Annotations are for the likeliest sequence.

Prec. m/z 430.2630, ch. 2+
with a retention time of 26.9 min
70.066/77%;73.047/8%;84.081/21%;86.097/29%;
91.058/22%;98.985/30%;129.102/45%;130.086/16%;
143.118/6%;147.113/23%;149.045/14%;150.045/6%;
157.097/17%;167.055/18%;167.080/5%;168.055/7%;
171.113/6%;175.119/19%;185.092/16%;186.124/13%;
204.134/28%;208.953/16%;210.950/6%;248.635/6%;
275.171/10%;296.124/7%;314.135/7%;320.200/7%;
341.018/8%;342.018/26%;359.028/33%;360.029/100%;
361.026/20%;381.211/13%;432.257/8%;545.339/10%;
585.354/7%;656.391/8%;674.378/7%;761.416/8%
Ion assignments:
147.113: y1 +K
204.134: y2 +G
275.171: y3 +A
585.354: b5
656.391: b6 +A
129.102: y1-H2O
130.086: y1-NH3
186.124: y2-H2O
84.081: imm. K-NH3
86.097: imm. L/I
Proposed peptide: MRALLAGK
Reliability: 90%
Alternative assignments: none
Mods: none
Cleavages seen: 3 of 7
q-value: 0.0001
Source protein: Stress-70 protein, mitochondrial (Hspa9, P38647)
Neutral mass: 858.511 Da
Order not shown by the fragments: M1-L5

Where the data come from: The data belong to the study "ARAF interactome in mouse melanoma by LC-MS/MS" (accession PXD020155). Sampled organism(s): Mus musculus. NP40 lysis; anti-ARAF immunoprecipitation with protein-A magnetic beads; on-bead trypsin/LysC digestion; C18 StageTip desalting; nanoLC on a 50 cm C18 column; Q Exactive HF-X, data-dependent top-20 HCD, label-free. Sample conditions: strain: NRAS-mutated mouse melanoma cells; material: cultured melanoma cells; medium: HAM F-12 with 10% fetal bovine serum; extract: anti-ARAF immunoprecipitation, on-bead tryptic digest. Digestion protease: trypsin. The instrument in this experiment was Q Exactive HF-X; ions were fragmented by HCD.